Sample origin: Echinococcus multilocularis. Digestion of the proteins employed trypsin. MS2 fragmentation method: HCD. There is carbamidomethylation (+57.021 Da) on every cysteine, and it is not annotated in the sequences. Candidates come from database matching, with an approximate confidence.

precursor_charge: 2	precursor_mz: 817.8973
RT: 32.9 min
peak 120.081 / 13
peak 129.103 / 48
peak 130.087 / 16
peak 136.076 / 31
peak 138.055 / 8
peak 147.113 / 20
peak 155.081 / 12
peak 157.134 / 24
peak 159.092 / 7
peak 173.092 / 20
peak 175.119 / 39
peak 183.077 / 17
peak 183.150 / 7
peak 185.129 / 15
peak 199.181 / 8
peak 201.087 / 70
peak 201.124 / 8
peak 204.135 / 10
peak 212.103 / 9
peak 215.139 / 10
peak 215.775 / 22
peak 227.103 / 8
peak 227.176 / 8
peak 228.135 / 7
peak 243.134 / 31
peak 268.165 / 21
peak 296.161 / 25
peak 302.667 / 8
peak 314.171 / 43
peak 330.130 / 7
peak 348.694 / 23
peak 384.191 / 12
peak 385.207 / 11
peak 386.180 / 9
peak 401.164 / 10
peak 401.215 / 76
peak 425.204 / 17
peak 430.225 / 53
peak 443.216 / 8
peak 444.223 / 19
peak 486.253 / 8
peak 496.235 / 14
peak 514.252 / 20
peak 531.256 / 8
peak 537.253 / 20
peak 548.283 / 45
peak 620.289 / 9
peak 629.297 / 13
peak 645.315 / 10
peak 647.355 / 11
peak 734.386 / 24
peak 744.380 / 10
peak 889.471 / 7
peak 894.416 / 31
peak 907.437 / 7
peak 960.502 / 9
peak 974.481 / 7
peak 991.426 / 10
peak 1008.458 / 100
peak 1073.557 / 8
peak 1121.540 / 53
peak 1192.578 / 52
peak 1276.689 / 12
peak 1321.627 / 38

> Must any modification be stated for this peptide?
No, none.

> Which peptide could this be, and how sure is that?
EAIEAINCSVFPER (very high, 99%)

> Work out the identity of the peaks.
{"120.081": "F immonium", "157.134": "internal AI-28", "173.092": "a2", "175.119": "y1", "183.077": "b2-18", "185.129": "internal AI", "201.087": "b2", "215.139": "internal IE-28", "227.103": "internal PE", "228.135": "internal IN", "243.134": "internal IE", "296.161": "b3-18", "314.171": "b3", "384.191": "y3-17", "385.207": "internal AIEA", "401.215": "y3", "425.204": "b4-18", "443.216": "b4", "486.253": "a5", "514.252": "b5", "531.256": "y4-17", "548.283": "y4", "647.355": "y5", "734.386": "y6", "894.416": "y7", "991.426": "y8-17", "1008.458": "y8", "1121.540": "y9", "1192.578": "y10", "1321.627": "y11"}

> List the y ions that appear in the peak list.
y1, y3, y4, y5, y6, y7, y8, y9, y10 and y11.

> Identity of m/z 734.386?
At m/z 734.386 the ion is y6, which denotes the last 6 residues (SVFPER), charge 1+.